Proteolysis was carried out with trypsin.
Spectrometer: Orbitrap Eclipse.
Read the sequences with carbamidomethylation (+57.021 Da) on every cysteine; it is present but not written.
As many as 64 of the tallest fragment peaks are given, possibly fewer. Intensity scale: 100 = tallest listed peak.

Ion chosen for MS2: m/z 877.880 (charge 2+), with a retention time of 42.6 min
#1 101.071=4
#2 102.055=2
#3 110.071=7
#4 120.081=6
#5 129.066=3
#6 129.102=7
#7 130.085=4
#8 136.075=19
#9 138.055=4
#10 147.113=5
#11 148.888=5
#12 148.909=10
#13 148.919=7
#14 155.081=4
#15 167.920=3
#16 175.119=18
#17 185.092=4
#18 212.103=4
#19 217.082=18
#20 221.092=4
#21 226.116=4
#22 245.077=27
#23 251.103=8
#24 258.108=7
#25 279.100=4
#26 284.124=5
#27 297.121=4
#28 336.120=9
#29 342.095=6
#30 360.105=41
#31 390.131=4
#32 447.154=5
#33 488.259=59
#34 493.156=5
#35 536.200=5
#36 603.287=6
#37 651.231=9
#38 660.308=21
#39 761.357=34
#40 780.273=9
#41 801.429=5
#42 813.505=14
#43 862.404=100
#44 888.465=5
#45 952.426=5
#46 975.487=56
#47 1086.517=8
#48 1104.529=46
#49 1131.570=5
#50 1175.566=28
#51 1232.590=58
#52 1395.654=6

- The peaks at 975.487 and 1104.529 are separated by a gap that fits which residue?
  The interval measures 129.042 and matches glutamate (E), residue mass 129.043.

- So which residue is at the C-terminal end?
  Arginine (R).

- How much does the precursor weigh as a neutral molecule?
  The expression (m/z − 1.00728) × 2 evaluates to 1753.745 Da.

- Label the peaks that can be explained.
  Imm-Q = 101.071 | Imm-E = 102.055 | internal GA = 129.066 | Imm-Y = 136.075 | y1 = 175.119 | a2 = 217.082 | internal YG = 221.092 | b2 = 245.077 | internal DY-CO = 251.103 | internal GAE = 258.108 | internal DY = 279.100 | internal DYG = 336.120 | b3-H2O = 342.095 | b3 = 360.105 | y4 = 488.259 | y5 = 603.287 | b6 = 651.231 | y6 = 660.308 | y7 = 761.357 | b7 = 780.273 | y8 = 862.404 | y9 = 975.487 | y10-H2O = 1086.517 | y10 = 1104.529 | y11 = 1175.566 | y12 = 1232.590 | y13 = 1395.654

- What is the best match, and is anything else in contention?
  DEDYGAEITTGDGQQR
Chance of being right: 0.99

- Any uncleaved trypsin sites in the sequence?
  The peptide contains none.

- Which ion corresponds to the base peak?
  The peak at m/z 862.404 is assigned to y8, which represents the last 8 residues (TTGDGQQR), charge 1+.